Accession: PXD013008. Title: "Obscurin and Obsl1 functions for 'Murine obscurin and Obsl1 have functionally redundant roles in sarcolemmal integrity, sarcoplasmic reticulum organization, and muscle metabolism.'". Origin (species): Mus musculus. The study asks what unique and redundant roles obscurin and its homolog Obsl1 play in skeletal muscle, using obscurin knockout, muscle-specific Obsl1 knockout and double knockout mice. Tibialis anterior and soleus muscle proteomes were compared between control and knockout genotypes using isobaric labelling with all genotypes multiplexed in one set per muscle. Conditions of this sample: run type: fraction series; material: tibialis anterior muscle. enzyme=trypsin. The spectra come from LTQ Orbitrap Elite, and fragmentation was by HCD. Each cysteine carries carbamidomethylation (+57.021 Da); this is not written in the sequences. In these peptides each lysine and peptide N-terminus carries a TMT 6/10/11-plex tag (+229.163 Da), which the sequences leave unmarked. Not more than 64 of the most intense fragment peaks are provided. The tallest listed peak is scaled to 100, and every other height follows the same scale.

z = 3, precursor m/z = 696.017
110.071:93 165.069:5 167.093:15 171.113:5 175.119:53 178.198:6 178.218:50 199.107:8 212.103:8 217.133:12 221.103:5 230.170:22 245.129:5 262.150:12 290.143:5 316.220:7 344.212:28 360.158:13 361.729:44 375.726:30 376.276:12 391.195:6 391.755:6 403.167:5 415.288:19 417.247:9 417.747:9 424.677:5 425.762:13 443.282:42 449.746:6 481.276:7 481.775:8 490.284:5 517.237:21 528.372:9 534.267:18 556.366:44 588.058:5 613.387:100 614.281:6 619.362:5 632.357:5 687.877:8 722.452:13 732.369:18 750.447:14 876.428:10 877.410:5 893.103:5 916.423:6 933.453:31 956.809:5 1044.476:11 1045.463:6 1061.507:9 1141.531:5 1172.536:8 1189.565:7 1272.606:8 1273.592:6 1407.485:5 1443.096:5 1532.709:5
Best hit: NVLGHM[+15.9949]QQGGSPTPFDR
Confidence: secure, 99%
Not ruled out: none found
Modifications: oxidation on M6
Chemical formula: C86[13C]4H141N26[15N]O28S
Theoretical neutral mass: 2085.0265 Da
Matched intensity: 68%
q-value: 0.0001
Species: Mus musculus
Measured neutral mass: 2085.029 Da
Interpreted peaks:
110.071 93 H immonium
165.069 5 unknown
167.093 15 unknown
171.113 5 internal-LG
175.119 53 y(1)
178.198 6 unknown
178.218 50 unknown
199.107 8 internal-PT
212.103 8 unknown
217.133 12 internal-PF-CO
221.103 5 unknown
230.170 22 whole tag
245.129 5 internal-PF
262.150 12 unknown
290.143 5 y(2)
316.220 7 a(1)
344.212 28 b(1)
360.158 13 internal-PFD
361.729 44 unknown
375.726 30 b(5) 2+
376.276 12 unknown
391.195 6 unknown
391.755 6 unknown
403.167 5 unknown
415.288 19 a(2)
417.247 9 unknown
417.747 9 unknown
424.677 5 unknown
425.762 13 unknown
443.282 42 b(2)
449.746 6 unknown
481.276 7 unknown
481.775 8 unknown
490.284 5 unknown
517.237 21 y(4)-NH3
528.372 9 a(3)
534.267 18 y(4)
556.366 44 b(3)
588.058 5 unknown
613.387 100 b(4)
614.281 6 unknown
619.362 5 unknown
632.357 5 unknown
687.877 8 unknown
722.452 13 a(5)
732.369 18 y(6)
750.447 14 b(5)
876.428 10 y(8)
877.410 5 unknown
893.103 5 unknown
916.423 6 y(9)-NH3
933.453 31 y(9)
956.809 5 unknown
1044.476 11 y(10)-NH3
1045.463 6 unknown
1061.507 9 y(10)
1141.531 5 unknown
1172.536 8 y(11)-NH3
1189.565 7 y(11)
1272.606 8 y(12)-CH4SO
1273.592 6 unknown
1407.485 5 unknown
1443.096 5 unknown
1532.709 5 unknown